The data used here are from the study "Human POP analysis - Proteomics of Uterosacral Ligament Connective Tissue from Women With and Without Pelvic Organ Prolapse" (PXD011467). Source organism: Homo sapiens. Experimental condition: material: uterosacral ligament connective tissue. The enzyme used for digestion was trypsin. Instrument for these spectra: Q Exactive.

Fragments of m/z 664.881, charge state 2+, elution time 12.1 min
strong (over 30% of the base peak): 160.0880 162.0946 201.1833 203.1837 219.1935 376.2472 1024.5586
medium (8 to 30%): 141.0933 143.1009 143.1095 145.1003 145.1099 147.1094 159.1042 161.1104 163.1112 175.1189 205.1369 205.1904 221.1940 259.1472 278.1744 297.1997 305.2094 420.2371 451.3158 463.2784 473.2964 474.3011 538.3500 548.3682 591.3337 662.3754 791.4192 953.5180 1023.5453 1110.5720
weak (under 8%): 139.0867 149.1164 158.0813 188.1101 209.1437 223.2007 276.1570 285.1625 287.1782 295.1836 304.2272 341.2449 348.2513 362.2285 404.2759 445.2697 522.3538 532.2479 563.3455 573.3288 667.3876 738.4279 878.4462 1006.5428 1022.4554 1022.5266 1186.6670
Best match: [iTRAQ8plex]-ASQAESK[iTRAQ8plex]
P(correct): 0.99
Other candidates: none
Modifications: an iTRAQ 8-plex tag on the N-terminus and an iTRAQ 8-plex tag on K7; Molecular formula: C42[13C]14H97N15[15N]2O19; Monoisotopic mass: 1327.7557 Da; From protein: 14-3-3 protein zeta/delta (YWHAZ, P63104); Protein positions: 109-115; Organism: Homo sapiens; Precursor neutral mass: 1327.747 Da; Cleavage: one end was not made by the enzyme; Residues whose order the peaks leave open: none
Peak annotations: {"305.2094": "tag ion", "348.2513": "a1", "376.2472": "b1", "445.2697": "b2-H2O", "451.3158": "y1", "463.2784": "b2", "538.3500": "y2", "563.3455": "a3", "573.3288": "b3-H2O", "591.3337": "b3", "662.3754": "b4", "667.3876": "y3", "738.4279": "y4", "791.4192": "b5", "878.4462": "b6", "953.5180": "y6"}